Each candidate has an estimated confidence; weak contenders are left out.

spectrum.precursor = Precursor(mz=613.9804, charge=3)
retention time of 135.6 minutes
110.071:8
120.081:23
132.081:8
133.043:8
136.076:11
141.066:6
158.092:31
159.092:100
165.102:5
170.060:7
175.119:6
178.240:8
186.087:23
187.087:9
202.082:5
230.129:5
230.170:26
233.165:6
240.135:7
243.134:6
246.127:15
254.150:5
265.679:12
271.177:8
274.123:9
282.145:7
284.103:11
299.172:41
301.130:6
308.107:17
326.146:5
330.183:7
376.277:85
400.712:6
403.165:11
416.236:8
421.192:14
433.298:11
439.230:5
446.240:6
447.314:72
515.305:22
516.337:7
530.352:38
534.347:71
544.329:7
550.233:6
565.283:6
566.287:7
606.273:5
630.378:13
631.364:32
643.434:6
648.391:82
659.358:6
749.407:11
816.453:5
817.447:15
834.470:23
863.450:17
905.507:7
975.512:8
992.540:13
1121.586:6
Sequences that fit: {"NALFC[Carbamidomethyl]LESAWNSAK[TMT6plex]": "near certain, 99%"}
Mods: carbamidomethylation on C5 and a TMT 6/10/11-plex tag on K14; Formula: C79[13C]4H127N20[15N]O24S; Calculated monoisotopic mass: 1838.9188 Da; Precursor mass error: +0.3 ppm; Share of listed intensity explained: 76%; Bonds covered: 13 of 13; Observed mass: 1838.919 Da; Stretches of unproven order: none
Marked peaks: y1 376.277; y2 447.314; y3 534.347; y4 648.391; y5 834.470; y6 905.507; y7 992.540; y8 1121.586; y13^2 863.450; b2 186.087; b3 299.172; b4 446.240; b5 606.273; y3-H2O 516.337; y4-H2O 630.378; y4-NH3 631.364; y5-H2O 816.453; y5-NH3 817.447; y7-NH3 975.512; b3-NH3 282.145; a2 158.092; a3 271.177; internal-NS 202.082; internal-LE 243.134; internal-C[Carbamidomethyl]L-CO 246.127; internal-C[Carbamidomethyl]L 274.123; internal-WN 301.130; internal-FC[Carbamidomethyl] 308.107; internal-C[Carbamidomethyl]LE 403.165; internal-LFC[Carbamidomethyl] 421.192; internal-FC[Carbamidomethyl]LE 550.233; immonium F 120.081; immonium C(cam) 133.043; immonium W 159.092; intact tag 230.170

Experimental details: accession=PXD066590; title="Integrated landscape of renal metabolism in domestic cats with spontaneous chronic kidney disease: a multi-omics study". Sample species: Felis catus. The study profiles metabolic reprogramming in the kidneys of domestic cats with spontaneous chronic kidney disease, comparing healthy controls, early-stage (IRIS 1/2) and late-stage (IRIS 3/4) CKD. Renal cortex and medulla proteomes were measured with TMT 6-plex multiplexing, with pooled reference channels in every set, alongside serum metabolomics and tissue RNA-seq. Sample conditions: material: kidney medulla. Peptides were produced with trypsin as the protease. Data acquired on Orbitrap Fusion Lumos.